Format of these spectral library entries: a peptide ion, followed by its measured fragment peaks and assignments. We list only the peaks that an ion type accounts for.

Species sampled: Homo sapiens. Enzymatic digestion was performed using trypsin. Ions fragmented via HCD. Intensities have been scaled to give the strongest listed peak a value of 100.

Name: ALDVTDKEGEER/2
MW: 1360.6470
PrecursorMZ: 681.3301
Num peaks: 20
157.133 64 a2
175.118 34 y1
185.128 45 b2
300.155 100 b3
304.161 43 y2
371.228 16 a4
399.223 14 b4
482.220 16 y8++
490.223 29 y4
522.750 6 y9-H2O++
531.757 37 y9++
589.268 57 y10++
619.263 26 y5
645.803 16 y11++
672.318 17 prec-H2O++
747.360 48 y6
862.388 45 y7
963.433 68 y8
1062.506 19 y9
1177.539 33 y10
Estimated probability: 99%